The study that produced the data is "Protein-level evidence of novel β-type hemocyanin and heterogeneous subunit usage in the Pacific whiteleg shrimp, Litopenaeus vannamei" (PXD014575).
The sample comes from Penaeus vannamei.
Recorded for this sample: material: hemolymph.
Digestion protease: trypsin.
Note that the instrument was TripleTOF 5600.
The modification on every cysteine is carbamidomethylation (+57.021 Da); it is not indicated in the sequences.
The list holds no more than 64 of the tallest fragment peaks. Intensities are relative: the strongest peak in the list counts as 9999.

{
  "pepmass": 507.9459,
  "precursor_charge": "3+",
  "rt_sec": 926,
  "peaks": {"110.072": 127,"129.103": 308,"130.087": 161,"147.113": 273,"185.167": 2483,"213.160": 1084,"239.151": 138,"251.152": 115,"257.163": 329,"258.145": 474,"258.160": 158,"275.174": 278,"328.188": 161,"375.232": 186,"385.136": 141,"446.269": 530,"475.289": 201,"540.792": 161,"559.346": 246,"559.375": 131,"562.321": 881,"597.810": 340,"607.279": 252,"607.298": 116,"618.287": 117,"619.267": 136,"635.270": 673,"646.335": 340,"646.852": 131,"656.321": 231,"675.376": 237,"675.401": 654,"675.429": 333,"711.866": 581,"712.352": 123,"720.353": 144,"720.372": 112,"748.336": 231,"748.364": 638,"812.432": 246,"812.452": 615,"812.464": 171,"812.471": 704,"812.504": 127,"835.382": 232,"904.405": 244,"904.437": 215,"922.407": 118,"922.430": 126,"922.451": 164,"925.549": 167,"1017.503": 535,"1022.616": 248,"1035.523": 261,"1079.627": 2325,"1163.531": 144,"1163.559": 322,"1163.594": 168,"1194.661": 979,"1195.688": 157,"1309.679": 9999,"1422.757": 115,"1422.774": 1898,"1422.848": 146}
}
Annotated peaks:
  1309.679 y12
  185.167 a2
  1079.627 y10
  213.160 b2
  1194.661 y11
  562.321 y5
  675.401 y6
  258.145 y2-NH3
  646.335 y12-H2O 2+
  257.163 y2-H2O
  129.103 y1-H2O
  275.174 y2
  147.113 y1
  1022.616 y9
  475.289 y4
  812.464 y7
  925.549 y8
  328.188 b3
  130.087 y1-NH3
  385.136 DDGP internal
  110.072 H immonium
  251.152 LH internal
  1422.757 y13
First choice: VIDDGPLHISSIQK
Certainty: 99%
PTMs: none; Elemental formula: C67H112N18O22; Intensity explained: 64%; Backbone bonds with an ion: 12 of 13; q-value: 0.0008; From protein: Down syndrome cell adhesion molecule (C7M84_000328, A0A423TWR9); Protein positions: 157-170; Protein's organism: Penaeus vannamei; Precursor neutral mass: 1520.816 Da